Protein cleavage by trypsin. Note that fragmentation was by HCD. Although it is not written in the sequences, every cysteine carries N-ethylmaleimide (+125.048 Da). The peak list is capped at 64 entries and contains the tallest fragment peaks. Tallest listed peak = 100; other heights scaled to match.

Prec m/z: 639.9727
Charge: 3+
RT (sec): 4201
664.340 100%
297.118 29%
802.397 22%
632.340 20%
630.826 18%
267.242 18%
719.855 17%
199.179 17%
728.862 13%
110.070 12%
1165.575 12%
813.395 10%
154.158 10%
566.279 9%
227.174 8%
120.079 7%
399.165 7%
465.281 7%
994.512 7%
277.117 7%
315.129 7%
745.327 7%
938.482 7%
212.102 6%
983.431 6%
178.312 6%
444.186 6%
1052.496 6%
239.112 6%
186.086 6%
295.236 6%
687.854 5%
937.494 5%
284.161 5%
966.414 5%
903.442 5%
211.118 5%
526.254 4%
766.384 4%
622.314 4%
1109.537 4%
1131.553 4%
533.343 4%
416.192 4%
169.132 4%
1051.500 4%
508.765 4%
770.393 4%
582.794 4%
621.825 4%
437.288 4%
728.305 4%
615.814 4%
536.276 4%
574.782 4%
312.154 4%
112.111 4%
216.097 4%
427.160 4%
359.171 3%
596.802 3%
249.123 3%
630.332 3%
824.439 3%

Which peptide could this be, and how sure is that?
#1 EGQFEPVDLHMVELM[+15.9949]K 0.95

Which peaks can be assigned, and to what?
110.070	Imm-H
120.079	Imm-F
186.086	int. GQ
249.123	int. FE-CO
277.117	int. FE
297.118	b3-H2O
312.154	int. PVD
315.129	b3
444.186	b4-H2O
508.765	y8++
536.276	y4
566.279	y9++
615.814	y10++
632.340	y11-CH4SO++
664.340	y11++
719.855	y12-H2O++
728.862	y12++
766.384	y6
770.393	y13-CH4SO++
802.397	y13++
903.442	y7
1131.553	y9